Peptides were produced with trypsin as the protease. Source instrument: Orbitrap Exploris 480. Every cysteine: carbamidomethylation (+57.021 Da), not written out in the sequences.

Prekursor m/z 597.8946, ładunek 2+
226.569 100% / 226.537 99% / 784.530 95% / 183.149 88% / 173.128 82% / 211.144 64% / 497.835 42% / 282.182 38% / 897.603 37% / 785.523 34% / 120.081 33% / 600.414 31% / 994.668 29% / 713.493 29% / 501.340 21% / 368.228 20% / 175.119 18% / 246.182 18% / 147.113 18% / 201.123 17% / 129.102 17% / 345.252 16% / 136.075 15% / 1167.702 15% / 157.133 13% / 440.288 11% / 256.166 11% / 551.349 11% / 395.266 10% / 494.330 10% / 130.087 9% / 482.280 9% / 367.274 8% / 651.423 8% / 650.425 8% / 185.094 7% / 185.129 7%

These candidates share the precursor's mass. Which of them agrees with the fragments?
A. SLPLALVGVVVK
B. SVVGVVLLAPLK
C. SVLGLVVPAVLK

(A)
Matching b and y ions: 11 for A, 1 for B and 1 for C.

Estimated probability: 99%
Interpreted peaks: 784.530 -> y8+, 183.149 -> internal LP-CO, 173.128 -> a2+, 211.144 -> internal LP, 497.835 -> y10++, 282.182 -> internal PLA, 897.603 -> y9+, 600.414 -> y6+, 994.668 -> y10+, 713.493 -> y7+, 501.340 -> y5+, 246.182 -> y2+, 147.113 -> y1+, 201.123 -> b2+, 129.102 -> y1-H2O+, 345.252 -> y3+, 157.133 -> internal LA-CO, 256.166 -> internal VGV, 395.266 -> internal LPLA, 130.087 -> y1-NH3+, 185.129 -> internal LA